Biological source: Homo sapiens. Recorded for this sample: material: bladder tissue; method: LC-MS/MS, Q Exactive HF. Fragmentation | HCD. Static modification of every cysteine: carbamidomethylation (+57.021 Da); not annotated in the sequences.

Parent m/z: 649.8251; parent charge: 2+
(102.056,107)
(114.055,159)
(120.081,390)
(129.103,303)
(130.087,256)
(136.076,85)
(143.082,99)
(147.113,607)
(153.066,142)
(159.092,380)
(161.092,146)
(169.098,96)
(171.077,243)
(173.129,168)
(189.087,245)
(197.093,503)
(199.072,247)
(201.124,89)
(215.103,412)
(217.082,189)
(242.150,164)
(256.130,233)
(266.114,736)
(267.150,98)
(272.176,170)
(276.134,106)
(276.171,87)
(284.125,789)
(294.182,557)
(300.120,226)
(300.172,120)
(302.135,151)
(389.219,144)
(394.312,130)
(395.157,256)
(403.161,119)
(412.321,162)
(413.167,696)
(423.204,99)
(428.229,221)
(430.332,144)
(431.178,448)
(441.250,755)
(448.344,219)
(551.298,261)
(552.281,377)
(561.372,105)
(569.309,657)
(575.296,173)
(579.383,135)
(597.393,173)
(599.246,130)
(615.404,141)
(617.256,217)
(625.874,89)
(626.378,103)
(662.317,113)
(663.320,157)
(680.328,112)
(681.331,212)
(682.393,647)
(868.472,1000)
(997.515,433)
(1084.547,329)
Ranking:
* [+42.0106]-ATSEWIQFFK 99%
Calculated mass: 1297.6343 Da | Mass error: +1.0 ppm | Matched intensity: 76% | Bond coverage: 9 of 9 | Species: Homo sapiens | Precursor neutral mass: 1297.636 Da | Residues the ladder does not order: none
Assigned peaks:
immonium E 102.056
b1 114.055
immonium F 120.081
y1-H2O 129.103
y1-NH3 130.087
y1 147.113
immonium W 159.092
internal-TS-CO 161.092
internal-TS-H2O 171.077
internal-TS 189.087
b2-H2O 197.093
internal-SE-H2O 199.072
b2 215.103
internal-SE 217.082
internal-IQ 242.150
internal-WI-CO 272.176
internal-QF 276.134
y2-H2O 276.171
b3-H2O 284.125
y2 294.182
internal-WI 300.172
b3 302.135
internal-IQF 389.219
internal-SEW 403.161
b4-H2O 413.167
internal-QFF 423.204
internal-WIQ 428.229
b4 431.178
y3 441.250
y4-H2O 551.298
y4-NH3 552.281
y4 569.309
internal-WIQF 575.296
b5-H2O 599.246
b5 617.256
y5 682.393
y6 868.472
y7 997.515
y8 1084.547